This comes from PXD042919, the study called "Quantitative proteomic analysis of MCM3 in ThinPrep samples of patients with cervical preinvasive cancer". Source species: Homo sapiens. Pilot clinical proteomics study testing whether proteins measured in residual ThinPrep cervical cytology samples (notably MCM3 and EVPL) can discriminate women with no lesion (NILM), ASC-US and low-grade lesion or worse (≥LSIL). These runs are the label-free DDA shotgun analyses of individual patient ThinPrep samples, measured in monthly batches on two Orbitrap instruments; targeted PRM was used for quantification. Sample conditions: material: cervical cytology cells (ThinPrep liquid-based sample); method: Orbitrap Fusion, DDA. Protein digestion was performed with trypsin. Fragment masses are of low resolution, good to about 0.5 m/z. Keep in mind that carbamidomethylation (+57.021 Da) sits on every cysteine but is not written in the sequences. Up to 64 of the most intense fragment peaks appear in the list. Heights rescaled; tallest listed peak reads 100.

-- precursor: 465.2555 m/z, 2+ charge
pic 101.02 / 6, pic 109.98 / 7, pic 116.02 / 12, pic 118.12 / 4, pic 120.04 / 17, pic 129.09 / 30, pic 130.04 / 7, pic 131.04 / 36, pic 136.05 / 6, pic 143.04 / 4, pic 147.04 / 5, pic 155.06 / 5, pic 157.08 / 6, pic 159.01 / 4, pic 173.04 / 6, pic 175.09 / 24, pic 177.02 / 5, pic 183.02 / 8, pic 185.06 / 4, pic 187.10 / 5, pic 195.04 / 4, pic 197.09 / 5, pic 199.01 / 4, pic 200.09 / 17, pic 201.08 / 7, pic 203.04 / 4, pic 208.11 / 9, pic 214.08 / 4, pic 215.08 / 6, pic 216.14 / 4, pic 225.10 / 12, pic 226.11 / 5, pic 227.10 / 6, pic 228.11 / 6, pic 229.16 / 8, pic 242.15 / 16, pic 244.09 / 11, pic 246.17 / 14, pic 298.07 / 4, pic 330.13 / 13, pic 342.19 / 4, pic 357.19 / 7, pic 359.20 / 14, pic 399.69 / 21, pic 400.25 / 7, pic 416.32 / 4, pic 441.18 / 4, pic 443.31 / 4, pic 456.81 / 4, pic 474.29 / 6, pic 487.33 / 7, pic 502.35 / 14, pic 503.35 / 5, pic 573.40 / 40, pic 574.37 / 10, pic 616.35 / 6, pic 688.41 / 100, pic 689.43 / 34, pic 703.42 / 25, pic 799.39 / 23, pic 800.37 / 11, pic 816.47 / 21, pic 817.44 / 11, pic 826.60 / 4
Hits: {"LQDAE[Methyl]IAR": "90%"}
Modifications: methylation on E5; Chemical formula: C39H68N12O14; Calculated monoisotopic mass: 928.4978 Da; Intensity explained: 53%; Backbone bonds with an ion: 7 of 7; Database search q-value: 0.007; Source protein: Protein S100-A6 (S100A6, P06703); Observed mass: 928.496 Da; Residues whose order the peaks leave open: none
Fragment matches: 175.09 y1; 246.17 y2; 359.20 y3; 502.35 y4; 573.40 y5; 688.41 y6; 816.47 y7; 242.15 b2; 357.19 b3; 229.16 y2-NH3; 342.19 y3-NH3; 799.39 y7-NH3; 399.69 y7-H2O 2+; 225.10 b2-NH3; 214.08 a2; 503.35 y4 iso1; 574.37 y5 iso1; 689.43 y6 iso1; 800.37 y7-NH3 iso1; 817.44 y7 iso1